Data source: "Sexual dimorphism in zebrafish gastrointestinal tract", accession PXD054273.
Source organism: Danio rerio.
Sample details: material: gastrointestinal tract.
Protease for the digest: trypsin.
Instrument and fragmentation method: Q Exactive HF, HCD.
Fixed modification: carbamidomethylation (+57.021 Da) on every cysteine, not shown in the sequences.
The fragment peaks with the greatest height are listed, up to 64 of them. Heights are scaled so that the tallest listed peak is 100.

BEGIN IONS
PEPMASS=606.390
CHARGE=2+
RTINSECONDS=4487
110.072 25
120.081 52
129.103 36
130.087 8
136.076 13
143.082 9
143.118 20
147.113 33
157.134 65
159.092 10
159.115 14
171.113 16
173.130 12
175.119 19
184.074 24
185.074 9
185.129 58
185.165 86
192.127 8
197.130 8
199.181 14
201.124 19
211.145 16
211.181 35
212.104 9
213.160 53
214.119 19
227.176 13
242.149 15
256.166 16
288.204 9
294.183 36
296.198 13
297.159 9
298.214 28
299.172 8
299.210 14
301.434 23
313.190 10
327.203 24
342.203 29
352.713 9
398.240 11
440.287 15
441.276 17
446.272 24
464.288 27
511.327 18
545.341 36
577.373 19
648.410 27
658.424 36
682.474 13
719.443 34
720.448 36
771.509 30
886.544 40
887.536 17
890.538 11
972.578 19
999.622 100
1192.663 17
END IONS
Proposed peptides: {"LVLDLLVSIAR": "99%"}
Chemical formula: C56H102N14O15
Intensity explained: 30%
Cleavages seen: 7 of 10
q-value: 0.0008
Protein: Cochlin isoform X1 (coch, A0AC58HMA5)
Taxon: Danio rerio
Neutral mass: 1210.765 Da
Peak annotations:
ion	m/z
y_1	175.12
a_2	185.17
b_2	213.16
internal-LDL	342.20
y_4	446.27
y_5	545.34
y_6	658.42
y_7	771.51
y_8	886.54
y_9	999.62